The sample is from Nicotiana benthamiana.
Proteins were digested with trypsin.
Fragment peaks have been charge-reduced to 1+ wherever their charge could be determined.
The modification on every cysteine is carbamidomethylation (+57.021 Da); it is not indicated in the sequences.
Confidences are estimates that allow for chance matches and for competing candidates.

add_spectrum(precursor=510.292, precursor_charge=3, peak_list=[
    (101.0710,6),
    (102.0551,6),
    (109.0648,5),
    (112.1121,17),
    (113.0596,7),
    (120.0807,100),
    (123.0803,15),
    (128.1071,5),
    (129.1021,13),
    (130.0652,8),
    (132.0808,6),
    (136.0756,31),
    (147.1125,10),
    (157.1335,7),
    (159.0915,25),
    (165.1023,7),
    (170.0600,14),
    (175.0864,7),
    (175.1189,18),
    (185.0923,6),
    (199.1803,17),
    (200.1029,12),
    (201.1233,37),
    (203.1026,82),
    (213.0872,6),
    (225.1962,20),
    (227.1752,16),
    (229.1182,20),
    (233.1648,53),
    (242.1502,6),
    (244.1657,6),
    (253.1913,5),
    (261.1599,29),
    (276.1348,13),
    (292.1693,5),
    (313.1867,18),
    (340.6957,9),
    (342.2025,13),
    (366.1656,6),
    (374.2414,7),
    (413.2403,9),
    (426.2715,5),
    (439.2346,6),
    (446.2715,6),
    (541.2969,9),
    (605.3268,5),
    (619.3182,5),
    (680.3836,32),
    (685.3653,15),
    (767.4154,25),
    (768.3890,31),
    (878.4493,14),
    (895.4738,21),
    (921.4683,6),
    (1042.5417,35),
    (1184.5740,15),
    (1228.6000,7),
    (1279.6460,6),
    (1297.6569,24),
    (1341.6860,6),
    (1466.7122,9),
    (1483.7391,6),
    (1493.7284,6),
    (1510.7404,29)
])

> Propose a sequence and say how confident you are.
- FLLLFQSPHASLR - 99%

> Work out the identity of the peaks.
immonium F at 120.08 | a2+ at 233.16 | y9+ at 1042.54 | y6+ at 680.38 | b2+ at 261.16 | y7+ at 767.42 | y8+ at 895.47 | y1+ at 175.12 | y8-NH3+ at 878.45 | y6++ at 340.70 | b3+ at 374.24 | immonium Q at 101.07 | y8-H2O++ at 439.23 | y4+ at 446.27 | y5++ at 292.17

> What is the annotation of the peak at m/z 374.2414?
At m/z 374.2414: b3+, corresponding to the first 3 residues (FLL), charge 1+.

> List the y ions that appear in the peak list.
y1, y4, y5, y6, y7, y8 and y9.

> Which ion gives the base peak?
At m/z 120.0807: immonium F, corresponding to the immonium ion of phenylalanine.